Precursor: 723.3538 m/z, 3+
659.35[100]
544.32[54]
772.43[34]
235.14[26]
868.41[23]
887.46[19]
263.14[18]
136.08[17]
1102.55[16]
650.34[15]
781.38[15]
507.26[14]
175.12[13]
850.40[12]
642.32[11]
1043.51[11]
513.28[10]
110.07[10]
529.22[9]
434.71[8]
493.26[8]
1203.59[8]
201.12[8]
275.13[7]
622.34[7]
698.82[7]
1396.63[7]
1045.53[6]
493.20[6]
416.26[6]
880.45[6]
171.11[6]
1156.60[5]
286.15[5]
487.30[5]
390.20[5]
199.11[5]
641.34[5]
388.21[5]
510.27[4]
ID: VYIHHMSPTGGTDIN[Deamidated]GALQR - confident, 99%
PTMs: deamidation on N15 | Molecular formula: C93H146N28O30S | Theoretical neutral mass: 2167.0480 Da | Mass error: -3.9 ppm | Backbone bonds with an ion: 15 of 19 | From protein: Inter-alpha-trypsin inhibitor heavy chain H5 (ITIH5, Q86UX2) | Position in protein: 360-379 | Species: Homo sapiens | Order not shown by the fragments: V1-Y2, I3-H4, G11-T12, L18-Q19
Peak assignments: 110.07 = imm H, 136.08 = imm Y, 171.11 = int(PT-CO), 175.12 = y1+, 199.11 = int(PT), 235.14 = a2+, 263.14 = b2+, 275.13 = int(HH), 286.15 = y2-NH3+, 388.21 = int(IHH), 416.26 = y3+, 434.71 = b7++, 487.30 = y4+, 493.20 = int(HHMS), 513.28 = b4+, 529.22 = int(PTGGTD), 544.32 = y5+, 622.34 = a5+, 642.32 = y6-NH3+, 650.34 = b5+, 659.35 = y6+, 698.82 = b13++, 772.43 = y7+, 781.38 = b6+, 850.40 = b7-H2O+, 868.41 = b7+, 887.46 = y8+, 1045.53 = y10+, 1102.55 = y11+, 1203.59 = y12+, 1396.63 = b13+

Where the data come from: Source organism: Homo sapiens. Recorded for this sample: clinical group: histologically normal; time: adult; material: urinary bladder; extract: basic reversed-phase peptide fractionation; method: basic reversed-phase fractionation, LTQ Orbitrap Elite; fraction: 13. Cleaved with trypsin. Fragmented using HCD.